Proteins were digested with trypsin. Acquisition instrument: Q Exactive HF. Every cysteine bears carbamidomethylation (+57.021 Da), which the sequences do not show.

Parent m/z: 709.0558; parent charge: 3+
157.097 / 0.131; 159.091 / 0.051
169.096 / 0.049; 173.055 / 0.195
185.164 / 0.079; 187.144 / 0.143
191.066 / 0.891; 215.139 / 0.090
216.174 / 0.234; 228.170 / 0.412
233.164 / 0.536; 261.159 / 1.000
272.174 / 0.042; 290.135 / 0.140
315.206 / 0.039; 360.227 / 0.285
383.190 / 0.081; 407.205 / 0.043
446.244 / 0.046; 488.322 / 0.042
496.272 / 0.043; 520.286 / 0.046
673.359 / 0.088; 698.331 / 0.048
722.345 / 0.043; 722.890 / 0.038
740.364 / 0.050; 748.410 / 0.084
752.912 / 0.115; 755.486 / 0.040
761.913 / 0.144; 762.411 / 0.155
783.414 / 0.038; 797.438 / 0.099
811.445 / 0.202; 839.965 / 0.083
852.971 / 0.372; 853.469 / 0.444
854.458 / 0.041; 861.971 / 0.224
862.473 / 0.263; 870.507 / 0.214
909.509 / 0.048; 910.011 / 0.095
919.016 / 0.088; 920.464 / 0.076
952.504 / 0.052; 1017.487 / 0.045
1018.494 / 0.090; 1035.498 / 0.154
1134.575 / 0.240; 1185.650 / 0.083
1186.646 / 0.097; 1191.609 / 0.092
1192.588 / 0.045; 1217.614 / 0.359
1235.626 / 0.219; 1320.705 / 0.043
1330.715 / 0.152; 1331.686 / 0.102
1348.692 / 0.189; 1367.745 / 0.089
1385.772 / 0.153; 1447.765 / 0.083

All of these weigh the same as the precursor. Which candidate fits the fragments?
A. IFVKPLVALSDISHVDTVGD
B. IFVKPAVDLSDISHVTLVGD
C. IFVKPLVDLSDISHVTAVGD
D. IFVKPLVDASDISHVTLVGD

It is B, IFVKPAVDLSDISHVTLVGD. Ion types: b and y; matched: 5 for A, 12 for B, 5 for C and 10 for D.

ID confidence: 99%
Assigned peaks:
157.097	int VG
169.096	int PA
173.055	y2-H2O
187.144	int TL-CO
191.066	y2
215.139	int TL
228.170	int VK
233.164	a2
261.159	b2
290.135	y3
360.227	b3
383.190	int PAVD
488.322	b4
496.272	int PAVDL
752.912	b14-H2O++
755.486	b7
761.913	b14++
762.411	b14++ isotope
811.445	b15++
852.971	b16-H2O++
853.469	b16-H2O++ isotope
861.971	b16++
862.473	b16++ isotope
870.507	b8
909.509	b17-H2O++
910.011	b17-H2O++ isotope
1185.650	b11
1186.646	b11 isotope
1367.745	b13-H2O
1385.772	b13